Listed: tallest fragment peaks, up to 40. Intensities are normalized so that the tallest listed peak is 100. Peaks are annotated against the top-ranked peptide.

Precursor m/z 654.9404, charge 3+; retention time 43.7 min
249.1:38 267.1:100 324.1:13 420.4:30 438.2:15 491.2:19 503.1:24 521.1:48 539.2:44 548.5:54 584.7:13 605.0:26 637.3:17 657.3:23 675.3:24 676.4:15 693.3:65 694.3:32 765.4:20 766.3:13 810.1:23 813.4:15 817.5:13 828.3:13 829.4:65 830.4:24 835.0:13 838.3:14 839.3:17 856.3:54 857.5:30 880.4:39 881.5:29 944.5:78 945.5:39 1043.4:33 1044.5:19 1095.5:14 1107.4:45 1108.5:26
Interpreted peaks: 829.4: y6, 944.5: y7 +D, 1107.4: y8 +Y, 324.1: b3 +EHG, 438.2: b4 +N, 539.2: b5 +T, 693.3: b7 +PG, 856.3: b8 +Y, 675.3: b7-H2O, 838.3: b8-H2O, 249.1: b2-H2O or y2-H2O, 267.1: y2 or b2, 694.3: b7 isotope, 830.4: y6 isotope, 857.5: b8 isotope, 945.5: y7 isotope, 1108.5: y8 isotope
Top candidate: EHGNTPGYYDGRYWTM(ox) - probable
Modifications: oxidation on M16
Formula: C87H115N23O28S
Theoretical neutral mass: 1961.8003 Da
Mass error: -0.5 ppm
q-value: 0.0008
Precursor neutral mass: 1961.799 Da
Specificity: one end was not made by the enzyme
Residues the ladder does not order: E1-G3, P6-G7, G11-M16

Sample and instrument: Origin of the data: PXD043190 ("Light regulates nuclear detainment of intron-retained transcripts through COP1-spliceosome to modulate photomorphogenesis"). Species: Arabidopsis thaliana. Experimental condition: genotype: DCS6 overexpression (YFP tag); treatment: immunoprecipitation bait DCS6 (YFP tag). Cleaved with trypsin. Fragment spectra were generated by HCD and measured on Orbitrap Fusion. Fragment tolerance: 0.5 m/z.